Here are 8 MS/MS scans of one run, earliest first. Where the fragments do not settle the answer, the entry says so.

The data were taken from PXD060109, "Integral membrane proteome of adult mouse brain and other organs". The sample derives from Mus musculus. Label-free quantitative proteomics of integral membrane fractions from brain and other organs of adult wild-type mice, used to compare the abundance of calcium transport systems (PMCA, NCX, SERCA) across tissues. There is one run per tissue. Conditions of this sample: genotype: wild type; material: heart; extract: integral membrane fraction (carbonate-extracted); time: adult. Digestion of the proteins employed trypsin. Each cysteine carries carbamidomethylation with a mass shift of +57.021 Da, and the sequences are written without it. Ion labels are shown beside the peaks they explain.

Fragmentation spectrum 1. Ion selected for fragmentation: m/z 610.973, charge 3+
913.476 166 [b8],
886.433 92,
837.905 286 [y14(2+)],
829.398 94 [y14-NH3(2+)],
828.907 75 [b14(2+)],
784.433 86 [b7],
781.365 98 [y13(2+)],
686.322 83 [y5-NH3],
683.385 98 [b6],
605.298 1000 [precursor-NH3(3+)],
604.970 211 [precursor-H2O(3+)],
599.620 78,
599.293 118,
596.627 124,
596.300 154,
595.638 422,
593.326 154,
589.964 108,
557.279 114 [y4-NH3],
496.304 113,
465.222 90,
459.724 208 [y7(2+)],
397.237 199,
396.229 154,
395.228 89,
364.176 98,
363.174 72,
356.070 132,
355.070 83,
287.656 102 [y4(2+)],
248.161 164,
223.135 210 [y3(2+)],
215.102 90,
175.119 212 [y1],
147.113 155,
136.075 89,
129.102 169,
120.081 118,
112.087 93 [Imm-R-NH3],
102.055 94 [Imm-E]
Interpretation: RLQS(fo)IGTENTEENRR (prob. 80%)

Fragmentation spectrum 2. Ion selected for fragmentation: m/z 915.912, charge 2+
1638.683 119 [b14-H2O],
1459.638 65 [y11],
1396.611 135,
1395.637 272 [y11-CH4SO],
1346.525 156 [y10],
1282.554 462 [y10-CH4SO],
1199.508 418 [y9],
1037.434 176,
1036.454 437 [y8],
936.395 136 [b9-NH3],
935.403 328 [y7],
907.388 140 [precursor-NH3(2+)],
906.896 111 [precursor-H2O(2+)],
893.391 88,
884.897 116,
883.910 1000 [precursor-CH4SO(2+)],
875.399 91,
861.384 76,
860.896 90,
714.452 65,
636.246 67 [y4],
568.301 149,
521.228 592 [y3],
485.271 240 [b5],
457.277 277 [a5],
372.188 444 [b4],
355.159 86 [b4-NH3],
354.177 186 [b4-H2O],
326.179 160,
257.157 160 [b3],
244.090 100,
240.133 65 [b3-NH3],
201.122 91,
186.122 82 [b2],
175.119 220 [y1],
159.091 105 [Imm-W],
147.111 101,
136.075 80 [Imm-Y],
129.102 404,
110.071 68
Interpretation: KGADIM(ox)YTGT(fo)LDCWR (prob. 85%)
Molecular formula: C78H119N21O26S2 | Backbone bonds with an ion: 10 of 14 | Protein: ADP/ATP translocase 1 (Slc25a4, P48962) | Position in protein: 245-259 | Protein's organism: Mus musculus | Order taken from the database: K1-G2, G9-L11, C13-W14

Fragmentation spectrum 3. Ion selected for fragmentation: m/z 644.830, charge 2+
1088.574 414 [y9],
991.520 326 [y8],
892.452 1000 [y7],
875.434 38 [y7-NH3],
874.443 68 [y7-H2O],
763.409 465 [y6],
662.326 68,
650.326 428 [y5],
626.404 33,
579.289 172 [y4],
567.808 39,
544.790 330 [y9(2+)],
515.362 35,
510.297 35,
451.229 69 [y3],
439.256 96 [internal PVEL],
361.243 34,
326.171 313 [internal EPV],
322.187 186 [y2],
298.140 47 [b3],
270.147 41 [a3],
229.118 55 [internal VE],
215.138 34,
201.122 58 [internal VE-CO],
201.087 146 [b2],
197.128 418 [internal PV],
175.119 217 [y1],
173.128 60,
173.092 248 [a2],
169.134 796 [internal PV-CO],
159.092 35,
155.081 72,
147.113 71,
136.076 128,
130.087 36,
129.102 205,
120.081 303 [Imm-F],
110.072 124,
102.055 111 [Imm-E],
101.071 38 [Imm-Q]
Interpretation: AEPVELAQEFR (prob. 99%)
Molecular formula: C57H89N15O19 | Backbone bonds with an ion: 9 of 10 | Protein: NADH dehydrogenase [ubiquinone] iron-sulfur protein 3, mitochondrial (Ndufs3, Q9DCT2) | Position in protein: 220-230 | Protein's organism: Mus musculus | Order taken from the database: A1-E2

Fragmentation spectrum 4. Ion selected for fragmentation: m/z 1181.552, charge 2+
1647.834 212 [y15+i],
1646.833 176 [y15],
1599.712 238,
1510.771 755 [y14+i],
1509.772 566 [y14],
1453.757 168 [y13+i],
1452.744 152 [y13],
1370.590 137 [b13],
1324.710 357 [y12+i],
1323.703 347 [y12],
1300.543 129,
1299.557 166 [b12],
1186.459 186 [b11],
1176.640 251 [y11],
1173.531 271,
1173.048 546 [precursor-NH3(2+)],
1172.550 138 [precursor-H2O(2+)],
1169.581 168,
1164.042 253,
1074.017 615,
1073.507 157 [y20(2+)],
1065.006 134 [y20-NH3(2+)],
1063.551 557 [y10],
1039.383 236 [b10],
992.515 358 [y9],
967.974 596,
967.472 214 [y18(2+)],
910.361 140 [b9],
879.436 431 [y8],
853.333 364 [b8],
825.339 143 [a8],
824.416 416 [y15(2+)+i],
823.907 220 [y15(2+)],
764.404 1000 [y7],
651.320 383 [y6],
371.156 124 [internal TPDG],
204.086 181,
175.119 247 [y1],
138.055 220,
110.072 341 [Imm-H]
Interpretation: S(fo)TPDGTEHGEFLALDLGGTNFR (prob. 45%); ST(fo)PDGTEHGEFLALDLGGTNFR (prob. 25%); (fo)-STPDGTEHGEFLALDLGGTNFR (prob. 15%)
The site of the modification is ambiguous.
Protein: Hexokinase-2 (Hk2, O08528) | Position in protein: 70-91 | Protein's organism: Mus musculus

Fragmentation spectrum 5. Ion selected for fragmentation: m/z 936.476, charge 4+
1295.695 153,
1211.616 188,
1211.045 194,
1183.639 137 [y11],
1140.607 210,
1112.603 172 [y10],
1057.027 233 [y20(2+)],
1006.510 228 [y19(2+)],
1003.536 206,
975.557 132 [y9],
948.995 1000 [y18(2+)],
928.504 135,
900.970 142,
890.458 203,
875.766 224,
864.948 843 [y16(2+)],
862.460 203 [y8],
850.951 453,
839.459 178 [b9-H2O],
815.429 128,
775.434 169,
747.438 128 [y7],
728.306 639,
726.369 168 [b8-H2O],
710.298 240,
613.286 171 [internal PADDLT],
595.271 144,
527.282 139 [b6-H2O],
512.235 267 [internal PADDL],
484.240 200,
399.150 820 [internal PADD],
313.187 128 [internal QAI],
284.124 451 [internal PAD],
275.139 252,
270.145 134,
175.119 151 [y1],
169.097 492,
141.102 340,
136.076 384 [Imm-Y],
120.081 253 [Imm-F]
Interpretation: GSITSVQAIYVPADDLTDPAPAT(fo)TFAHLDATTVLSR (prob. 15%); GSITSVQAIYVPADDLTDPAPATT(fo)FAHLDATTVLSR (prob. 15%)
The site of the modification is ambiguous.

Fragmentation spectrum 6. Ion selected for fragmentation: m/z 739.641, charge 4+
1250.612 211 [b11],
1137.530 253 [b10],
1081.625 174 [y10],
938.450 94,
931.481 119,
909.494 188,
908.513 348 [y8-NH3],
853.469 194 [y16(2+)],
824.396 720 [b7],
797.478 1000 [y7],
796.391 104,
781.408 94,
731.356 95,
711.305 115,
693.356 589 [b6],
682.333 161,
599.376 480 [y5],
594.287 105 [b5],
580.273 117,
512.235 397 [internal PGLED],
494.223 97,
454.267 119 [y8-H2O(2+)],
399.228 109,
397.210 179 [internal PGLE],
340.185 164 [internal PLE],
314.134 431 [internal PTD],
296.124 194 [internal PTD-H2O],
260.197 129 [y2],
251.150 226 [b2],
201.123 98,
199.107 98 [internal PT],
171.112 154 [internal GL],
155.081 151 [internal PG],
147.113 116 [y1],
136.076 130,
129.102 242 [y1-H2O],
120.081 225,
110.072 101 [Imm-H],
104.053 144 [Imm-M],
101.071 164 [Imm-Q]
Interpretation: IHIS(fo)DVMPTDLPGLEDLGVQPTPLELK (prob. 35%)

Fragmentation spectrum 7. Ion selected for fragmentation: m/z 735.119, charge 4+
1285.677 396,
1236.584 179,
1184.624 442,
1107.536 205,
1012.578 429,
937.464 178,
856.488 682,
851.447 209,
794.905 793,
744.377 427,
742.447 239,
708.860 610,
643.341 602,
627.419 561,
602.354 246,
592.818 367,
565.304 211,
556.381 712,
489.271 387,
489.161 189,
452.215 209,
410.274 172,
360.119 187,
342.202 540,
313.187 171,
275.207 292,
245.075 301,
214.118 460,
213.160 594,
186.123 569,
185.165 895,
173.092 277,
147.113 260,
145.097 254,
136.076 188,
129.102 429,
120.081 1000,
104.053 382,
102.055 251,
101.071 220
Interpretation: no peptide assigned

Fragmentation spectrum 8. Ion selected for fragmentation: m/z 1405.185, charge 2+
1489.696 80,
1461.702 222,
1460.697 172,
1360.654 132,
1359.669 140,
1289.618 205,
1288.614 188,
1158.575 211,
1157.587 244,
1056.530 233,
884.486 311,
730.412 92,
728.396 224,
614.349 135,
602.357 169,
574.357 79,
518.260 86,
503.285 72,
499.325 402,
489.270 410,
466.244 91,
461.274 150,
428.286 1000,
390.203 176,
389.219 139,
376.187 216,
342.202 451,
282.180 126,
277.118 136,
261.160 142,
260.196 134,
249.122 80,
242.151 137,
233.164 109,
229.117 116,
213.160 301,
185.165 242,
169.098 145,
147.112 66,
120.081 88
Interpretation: none found